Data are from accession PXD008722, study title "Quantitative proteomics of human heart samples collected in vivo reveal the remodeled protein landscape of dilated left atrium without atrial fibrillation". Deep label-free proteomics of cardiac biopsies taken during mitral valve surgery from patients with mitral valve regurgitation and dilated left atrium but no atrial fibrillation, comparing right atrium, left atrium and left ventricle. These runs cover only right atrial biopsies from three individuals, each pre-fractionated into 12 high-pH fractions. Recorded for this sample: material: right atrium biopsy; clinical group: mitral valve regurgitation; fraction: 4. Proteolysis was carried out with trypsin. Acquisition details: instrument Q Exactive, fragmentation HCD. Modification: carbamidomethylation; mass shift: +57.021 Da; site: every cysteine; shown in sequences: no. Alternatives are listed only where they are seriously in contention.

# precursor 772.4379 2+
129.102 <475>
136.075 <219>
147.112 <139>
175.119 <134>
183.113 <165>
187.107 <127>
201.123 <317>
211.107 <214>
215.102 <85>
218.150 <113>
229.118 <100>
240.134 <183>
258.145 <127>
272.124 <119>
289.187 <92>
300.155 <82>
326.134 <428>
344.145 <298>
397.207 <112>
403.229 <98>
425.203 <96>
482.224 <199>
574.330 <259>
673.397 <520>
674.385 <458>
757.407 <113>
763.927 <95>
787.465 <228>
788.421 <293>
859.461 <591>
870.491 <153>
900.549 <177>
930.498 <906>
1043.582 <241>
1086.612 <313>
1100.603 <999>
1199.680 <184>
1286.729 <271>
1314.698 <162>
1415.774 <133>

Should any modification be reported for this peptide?
The answer is yes: deamidation on Q2.

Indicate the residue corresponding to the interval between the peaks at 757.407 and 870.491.
The gap is 113.084, which matches leucine or isoleucine (L/I), residue mass 113.084.

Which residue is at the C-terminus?
Lysine [K].

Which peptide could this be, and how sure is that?
1. KQ(+0.98)SLGELIGTLNAAK - 99%

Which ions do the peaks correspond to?
  129.102 y1-H2O
  147.112 y1
  201.123 y2-NH3
  218.150 y2
  240.134 b2-H2O
  258.145 b2
  289.187 y3
  300.155 internal-LGE
  403.229 y4
  674.385 y7
  757.407 b7
  763.927 parent-NH3++
  787.465 y8
  870.491 b8
  900.549 y9
  1086.612 y11
  1286.729 y13
  1415.774 y14

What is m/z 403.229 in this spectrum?
For m/z 403.229, the assignment is y4: the last 4 residues (NAAK), charge 1+.